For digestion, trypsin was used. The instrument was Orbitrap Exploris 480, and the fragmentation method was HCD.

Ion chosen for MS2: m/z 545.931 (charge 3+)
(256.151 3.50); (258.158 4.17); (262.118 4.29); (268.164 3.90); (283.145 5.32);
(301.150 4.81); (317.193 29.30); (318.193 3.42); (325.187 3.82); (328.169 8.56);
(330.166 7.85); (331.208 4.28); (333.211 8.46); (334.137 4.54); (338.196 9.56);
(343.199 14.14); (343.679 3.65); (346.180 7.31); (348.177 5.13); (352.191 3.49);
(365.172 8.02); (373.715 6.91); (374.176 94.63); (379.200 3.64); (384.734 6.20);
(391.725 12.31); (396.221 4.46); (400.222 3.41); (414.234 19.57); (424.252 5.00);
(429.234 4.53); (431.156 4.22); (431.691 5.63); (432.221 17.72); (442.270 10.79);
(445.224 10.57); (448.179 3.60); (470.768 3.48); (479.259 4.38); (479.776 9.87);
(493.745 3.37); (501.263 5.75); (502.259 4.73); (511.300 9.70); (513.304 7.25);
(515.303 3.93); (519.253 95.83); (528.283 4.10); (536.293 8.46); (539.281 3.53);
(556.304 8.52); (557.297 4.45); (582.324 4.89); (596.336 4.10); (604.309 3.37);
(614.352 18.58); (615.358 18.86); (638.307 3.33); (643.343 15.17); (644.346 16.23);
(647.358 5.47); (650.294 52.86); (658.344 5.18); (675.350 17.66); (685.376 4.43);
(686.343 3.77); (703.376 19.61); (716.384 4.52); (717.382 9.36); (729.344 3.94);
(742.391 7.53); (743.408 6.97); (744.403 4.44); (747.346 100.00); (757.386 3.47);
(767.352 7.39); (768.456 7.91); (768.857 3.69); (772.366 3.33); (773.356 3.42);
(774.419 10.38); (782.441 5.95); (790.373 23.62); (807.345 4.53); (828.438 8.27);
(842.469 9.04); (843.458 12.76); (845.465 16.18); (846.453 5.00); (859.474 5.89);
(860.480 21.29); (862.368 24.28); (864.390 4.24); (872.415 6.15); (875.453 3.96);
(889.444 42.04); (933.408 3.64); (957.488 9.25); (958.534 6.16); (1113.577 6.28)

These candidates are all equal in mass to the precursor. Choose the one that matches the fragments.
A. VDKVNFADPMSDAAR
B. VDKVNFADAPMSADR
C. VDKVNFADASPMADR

A, i.e. VDKVNFADPMSDAAR. Per candidate, the matched b and y ions number 19 for A, 15 for B and 15 for C.

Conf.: 99%
Assigned peaks: internal NF 262.12, y3 317.19, b3-H2O 325.19, internal FAD 334.14, b3 343.20, b6-NH3 2+ 343.68, b6 2+ 352.19, y7-H2O 2+ 365.17, y7 2+ 374.18, b7-NH3 2+ 379.20, b4-H2O 424.25, internal DPMS 431.16, y8 2+ 431.69, y4 432.22, b4 442.27, b8 2+ 445.22, b9 2+ 493.75, y5 519.25, b5-NH3 539.28, b5 556.30, y6 650.29, b6-H2O 685.38, b6-NH3 686.34, b6 703.38, y7-H2O 729.34, y7 747.35, b7-NH3 757.39, y14 2+ 768.86, b7 774.42, y8 862.37, b8-NH3 872.42, b8 889.44, y9 933.41